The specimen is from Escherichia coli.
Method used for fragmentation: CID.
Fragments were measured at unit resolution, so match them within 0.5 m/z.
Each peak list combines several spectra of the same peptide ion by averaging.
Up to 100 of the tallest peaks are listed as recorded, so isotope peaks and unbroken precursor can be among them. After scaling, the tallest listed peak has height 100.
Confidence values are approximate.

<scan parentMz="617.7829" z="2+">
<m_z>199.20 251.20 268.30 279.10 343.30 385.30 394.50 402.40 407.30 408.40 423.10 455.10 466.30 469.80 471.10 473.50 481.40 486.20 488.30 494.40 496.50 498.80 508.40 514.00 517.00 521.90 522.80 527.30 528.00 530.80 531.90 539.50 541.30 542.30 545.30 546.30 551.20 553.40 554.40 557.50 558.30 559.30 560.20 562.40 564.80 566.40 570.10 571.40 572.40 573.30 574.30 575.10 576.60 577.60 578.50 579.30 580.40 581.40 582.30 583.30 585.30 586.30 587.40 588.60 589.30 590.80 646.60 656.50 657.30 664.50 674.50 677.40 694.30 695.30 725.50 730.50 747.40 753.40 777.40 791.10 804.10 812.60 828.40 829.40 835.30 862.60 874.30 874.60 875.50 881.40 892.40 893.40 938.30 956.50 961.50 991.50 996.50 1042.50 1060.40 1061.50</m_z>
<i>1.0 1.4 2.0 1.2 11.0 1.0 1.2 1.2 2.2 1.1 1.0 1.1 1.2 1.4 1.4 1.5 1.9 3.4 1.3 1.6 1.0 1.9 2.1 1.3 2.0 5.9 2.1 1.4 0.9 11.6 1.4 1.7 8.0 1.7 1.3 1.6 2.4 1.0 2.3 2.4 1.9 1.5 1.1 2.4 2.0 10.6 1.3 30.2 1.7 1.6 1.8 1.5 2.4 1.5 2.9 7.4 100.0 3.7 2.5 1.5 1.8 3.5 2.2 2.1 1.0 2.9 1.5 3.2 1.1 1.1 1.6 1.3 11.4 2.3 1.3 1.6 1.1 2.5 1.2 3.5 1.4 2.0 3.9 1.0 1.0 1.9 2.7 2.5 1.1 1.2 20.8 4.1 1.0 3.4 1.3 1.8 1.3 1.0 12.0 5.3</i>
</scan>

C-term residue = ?
It is glycine (G).

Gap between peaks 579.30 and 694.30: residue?
Measured gap 115.00 versus residue mass 115.03: a match to aspartate (D).

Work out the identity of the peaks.
580.40 is b11 2+, 571.40 is b11-H2O 2+, 892.40 is b8, 1060.40 is b10, 530.80 is b10 2+, 694.30 is b6, 343.30 is y4, 541.30 is y6, 579.30 is b5, 1061.50 is b10 iso1, 893.40 is b8 iso1, 828.40 is y9, 956.50 is y10, 656.50 is y7, 874.30 is b8-H2O, 753.40 is y8-H2O, 695.30 is b6 iso1, 407.30 is b3, 542.30 is y6 iso1, 829.40 is y9 iso1

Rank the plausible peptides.
DYKGDDPTPAVG
Chance of being right: 0.99